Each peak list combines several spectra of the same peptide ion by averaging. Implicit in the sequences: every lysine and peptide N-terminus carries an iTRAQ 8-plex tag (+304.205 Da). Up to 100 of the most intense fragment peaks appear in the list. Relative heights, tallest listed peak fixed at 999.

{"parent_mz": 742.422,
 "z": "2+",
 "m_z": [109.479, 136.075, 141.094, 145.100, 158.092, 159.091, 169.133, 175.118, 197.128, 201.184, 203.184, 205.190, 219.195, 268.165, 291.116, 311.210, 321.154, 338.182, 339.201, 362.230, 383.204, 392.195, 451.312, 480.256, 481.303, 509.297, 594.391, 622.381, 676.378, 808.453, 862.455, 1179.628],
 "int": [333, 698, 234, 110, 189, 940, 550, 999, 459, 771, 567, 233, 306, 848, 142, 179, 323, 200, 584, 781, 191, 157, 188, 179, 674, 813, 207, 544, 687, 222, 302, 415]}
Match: GFIWPVAAYR
Chance of being right: 99%
PTMs: only the fixed ones | Chemical formula: C66[13C]7H106N17[15N]O15 | Theoretical neutral mass: 1482.8290 Da | Matched intensity: 75% | Cleavages seen: 7 of 9 | From protein: Photosystem I reaction center subunit III, chloroplastic (PSAF, Q9SHE8) | Protein positions: 200-209 | Stretches of unproven order: P5-V6
Peak annotations: 175.118 -> y1, 338.182 -> y2, 480.256 -> y4, 676.378 -> y6, 862.455 -> y7, 362.230 -> b1, 509.297 -> b2, 622.381 -> b3, 808.453 -> b4, 158.092 -> y1-NH3, 321.154 -> y2-NH3, 392.195 -> y3-NH3, 481.303 -> a2, 594.391 -> a3, 169.133 -> internal-PV-CO, 197.128 -> internal-PV, 268.165 -> internal-PVA, 339.201 -> internal-PVAA, 383.204 -> internal-WPV, 136.075 -> immonium Y, 159.091 -> immonium W

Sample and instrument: The sample is from Arabidopsis thaliana. The fragments were produced by HCD.